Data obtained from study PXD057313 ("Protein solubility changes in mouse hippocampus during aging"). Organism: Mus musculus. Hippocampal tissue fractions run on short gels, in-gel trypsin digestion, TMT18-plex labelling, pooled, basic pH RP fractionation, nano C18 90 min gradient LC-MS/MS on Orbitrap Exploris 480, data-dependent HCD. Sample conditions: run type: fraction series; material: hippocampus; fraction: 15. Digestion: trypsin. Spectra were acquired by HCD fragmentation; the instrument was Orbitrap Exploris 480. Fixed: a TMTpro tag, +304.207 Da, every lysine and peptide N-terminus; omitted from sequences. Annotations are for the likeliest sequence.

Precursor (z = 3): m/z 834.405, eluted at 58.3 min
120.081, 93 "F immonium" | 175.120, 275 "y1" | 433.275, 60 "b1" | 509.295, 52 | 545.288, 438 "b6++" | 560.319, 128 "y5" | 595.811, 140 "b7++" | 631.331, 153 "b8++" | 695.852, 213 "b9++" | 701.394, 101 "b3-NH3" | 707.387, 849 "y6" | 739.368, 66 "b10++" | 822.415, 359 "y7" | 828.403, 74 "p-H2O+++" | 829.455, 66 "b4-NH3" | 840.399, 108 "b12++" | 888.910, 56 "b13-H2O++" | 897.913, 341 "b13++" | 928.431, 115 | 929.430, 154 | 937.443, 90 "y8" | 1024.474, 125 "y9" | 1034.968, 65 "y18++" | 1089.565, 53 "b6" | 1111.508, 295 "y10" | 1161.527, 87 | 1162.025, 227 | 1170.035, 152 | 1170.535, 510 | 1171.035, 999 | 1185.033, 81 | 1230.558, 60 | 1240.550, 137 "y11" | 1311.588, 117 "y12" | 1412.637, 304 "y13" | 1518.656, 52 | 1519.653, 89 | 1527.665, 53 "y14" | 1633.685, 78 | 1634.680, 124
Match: QREQQDTAESSDDFGSQLR [secure, 99%]
Chemical formula: C95[13C]7H162N30[15N]2O41; Theoretical neutral mass: 2500.1751 Da; Bond coverage: 12 of 18; Stretches of unproven order: R2-Q5, G15-L18